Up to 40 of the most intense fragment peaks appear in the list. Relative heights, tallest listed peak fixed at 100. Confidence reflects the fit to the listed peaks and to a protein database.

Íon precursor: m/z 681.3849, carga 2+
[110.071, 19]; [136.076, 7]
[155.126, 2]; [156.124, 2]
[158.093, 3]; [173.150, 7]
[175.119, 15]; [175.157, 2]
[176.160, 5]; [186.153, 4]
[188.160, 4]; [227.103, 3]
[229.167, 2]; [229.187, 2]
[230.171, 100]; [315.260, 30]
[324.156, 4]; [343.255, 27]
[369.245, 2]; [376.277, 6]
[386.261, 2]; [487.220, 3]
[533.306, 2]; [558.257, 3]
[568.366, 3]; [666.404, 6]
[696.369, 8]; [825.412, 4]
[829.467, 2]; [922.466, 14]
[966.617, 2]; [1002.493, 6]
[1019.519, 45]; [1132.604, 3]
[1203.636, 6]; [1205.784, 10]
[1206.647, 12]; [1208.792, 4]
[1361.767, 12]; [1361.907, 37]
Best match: (+229.16)-LPPEYASTVR [very strong, 99%]
Modifications: a TMT 6/10/11-plex tag on the N-terminus
Precursor error: -0.1 ppm
Matched intensity: 68%
Backbone bonds with an ion: 6 of 9
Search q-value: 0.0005
Protein match: Transcription initiation factor TFIID subunit 7 (TAF7, Q15545)
Precursor neutral mass: 1360.755 Da
Annotated peaks:
mz,ion
136.076,Y immonium
158.093,y1-NH3
175.119,y1
230.171,tag ion
315.260,a1
324.156,PPE internal
343.255,b1
487.220,PPEY internal
533.306,y5
558.257,PPEYA internal
666.404,b4
696.369,y6
825.412,y7
829.467,b5
922.466,y8
1002.493,y9-NH3
1019.519,y9
1361.767,precursor

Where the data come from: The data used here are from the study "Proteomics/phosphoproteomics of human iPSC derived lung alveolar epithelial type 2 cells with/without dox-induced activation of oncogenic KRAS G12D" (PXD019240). The sample is from Homo sapiens. Sample details: strain: iPSC line with NKX2-1 GFP and SFTPC tdTomato reporters; material: iPSC-derived alveolar epithelial type 2 cells; genotype: doxycycline-inducible KRAS G12D in AAVS1; extract: whole proteome; tmt mix: doxycycline vs vehicle. Protease for the digest: trypsin. Source instrument: Q Exactive HF-X. Peaks come from MaxQuant's processed lists, in which most multiply charged fragments are given as 1+.